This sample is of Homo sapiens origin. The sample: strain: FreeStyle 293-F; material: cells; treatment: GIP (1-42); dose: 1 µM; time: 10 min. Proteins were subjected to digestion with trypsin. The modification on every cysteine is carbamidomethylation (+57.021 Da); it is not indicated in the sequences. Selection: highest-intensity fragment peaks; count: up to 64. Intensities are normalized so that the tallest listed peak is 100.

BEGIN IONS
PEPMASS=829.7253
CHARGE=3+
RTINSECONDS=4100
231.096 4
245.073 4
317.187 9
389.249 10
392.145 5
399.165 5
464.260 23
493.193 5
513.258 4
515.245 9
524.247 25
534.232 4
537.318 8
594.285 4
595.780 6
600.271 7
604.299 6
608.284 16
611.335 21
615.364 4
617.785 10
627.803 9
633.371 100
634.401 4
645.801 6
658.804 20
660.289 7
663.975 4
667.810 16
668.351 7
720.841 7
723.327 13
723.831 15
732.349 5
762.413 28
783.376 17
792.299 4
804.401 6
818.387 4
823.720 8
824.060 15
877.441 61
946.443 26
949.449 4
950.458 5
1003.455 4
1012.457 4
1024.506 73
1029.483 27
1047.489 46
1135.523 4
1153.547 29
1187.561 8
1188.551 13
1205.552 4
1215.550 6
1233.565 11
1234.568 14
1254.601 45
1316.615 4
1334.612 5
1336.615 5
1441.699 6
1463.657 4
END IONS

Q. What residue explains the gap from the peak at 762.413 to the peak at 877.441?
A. The interval measures 115.028 and matches aspartate (D), residue mass 115.027.

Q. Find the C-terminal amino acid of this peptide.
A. That is arginine (R).

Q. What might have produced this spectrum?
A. HNIVFGDYTWTEFDEPFLTR
Certainty: confident

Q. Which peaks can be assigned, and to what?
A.
- 633.371: y5
- 1024.506: y8
- 877.441: y7
- 1047.489: b9
- 1254.601: y10
- 1153.547: y9
- 762.413: y6
- 1029.483: b9-H2O
- 946.443: b8
- 524.247: b9++
- 464.260: b4
- 658.804: b11-H2O++
- 783.376: b7
- 608.284: b10-H2O++
- 667.810: b11++
- 723.831: b12-H2O++ isotope
- 824.060: prec-H2O+++ isotope
- 1234.568: b10 isotope
- 723.327: b12-H2O++
- 1233.565: b10
- 389.249: y3
- 515.245: b9-H2O++
- 317.187: y5++
- 627.803: y10++
- 823.720: prec-H2O+++
- 720.841: y11++
- 668.351: b6
- 1215.550: b10-H2O
- 1334.612: b11
- 493.193: internal TEFD
- 392.145: internal EFD
- 1463.657: b12
- 1003.455: y16-H2O++
- 1316.615: b11-H2O
- 231.096: internal TE
- 1012.457: y16++
- 615.364: y5-H2O

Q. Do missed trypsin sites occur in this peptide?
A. Zero missed sites.

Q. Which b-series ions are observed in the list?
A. b4, b6, b7, b8, b9, b10, b11 and b12.

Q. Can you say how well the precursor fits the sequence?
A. The m/z calculates to 829.7254, so the error is -0.1 ppm.